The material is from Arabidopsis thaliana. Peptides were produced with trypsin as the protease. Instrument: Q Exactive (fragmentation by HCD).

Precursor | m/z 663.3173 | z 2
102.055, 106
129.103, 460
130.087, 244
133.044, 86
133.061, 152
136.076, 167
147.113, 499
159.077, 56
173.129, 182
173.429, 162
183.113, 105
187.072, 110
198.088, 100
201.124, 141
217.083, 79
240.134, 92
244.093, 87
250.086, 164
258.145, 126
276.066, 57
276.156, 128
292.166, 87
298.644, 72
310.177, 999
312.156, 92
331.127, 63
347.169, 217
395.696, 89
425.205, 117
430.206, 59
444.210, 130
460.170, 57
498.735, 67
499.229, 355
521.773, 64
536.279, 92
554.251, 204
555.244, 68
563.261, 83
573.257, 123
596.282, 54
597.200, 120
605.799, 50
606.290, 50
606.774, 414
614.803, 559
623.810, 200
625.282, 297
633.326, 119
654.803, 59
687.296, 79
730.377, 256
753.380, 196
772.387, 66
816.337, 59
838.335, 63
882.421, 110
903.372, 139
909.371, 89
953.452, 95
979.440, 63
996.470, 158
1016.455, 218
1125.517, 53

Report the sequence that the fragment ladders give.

The precursor has m/z 663.3173 and charge 2+, which gives a neutral mass of 1324.620 Da.

y series from the C-terminal end, starting value H2O + H+ (19.018):
y1 147.113: +128.095 = K
y2 310.177: +163.064 = Y
y3 425.205: +115.028 = D
y4 554.251: +129.046 = E
y5 625.282: +71.031 = A
y6 753.380: +128.098 = K
y7 882.421: +129.041 = E
y8 996.470: +114.049 = N
y9 1125.517: +129.047 = E
What remains between the final y ion and the whole peptide (MH+)? 200.11 = perhaps L/I + S, or T + V (order unknown)

b series, reading in from the N-terminus, initial value a proton (1.007):
b2 201.124: +200.117 = perhaps L/I + S, or T + V (order unknown)
b4 444.210: +243.086 = perhaps D + Q, or E + N, or G + W (order unknown)
b5 573.257: +129.047 = E
b7 772.387: +199.130 = perhaps A + K (order unknown)
b9 1016.455: +244.068 = perhaps D + E (order unknown)
From the final b ion to the full peptide (MH+, water subtracted): 291.16 = perhaps K + Y (order unknown)

Together the steps give <200.117>ENEKAEDYK, with each open stretch written as its mass.

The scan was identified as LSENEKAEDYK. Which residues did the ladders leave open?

200.117 = LS (calculated 200.116)
Calculated mass 1324.615 Da; observed 1324.620 Da.

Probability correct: 99%
Peak identities:
immonium E	102.055
y1-H2O	129.103
y1-NH3	130.087
immonium Y	136.076
y1	147.113
a2	173.129
b2-H2O	183.113
b2	201.124
internal SE	217.083
internal EK-H2O	240.134
internal EN	244.093
internal EK	258.145
y2-H2O	292.166
y2	310.177
b3-H2O	312.156
internal SEN	331.127
y3	425.205
b4	444.210
internal SENE	460.170
y8^2+	498.735
y4	554.251
b5-H2O	555.244
y9^2+	563.261
b5	573.257
y10^2+	606.774
y5	625.282
parent-NH3^2+	654.803
y6	753.380
b7	772.387
y7	882.421
y8-NH3	979.440
y8	996.470
b9	1016.455
y9	1125.517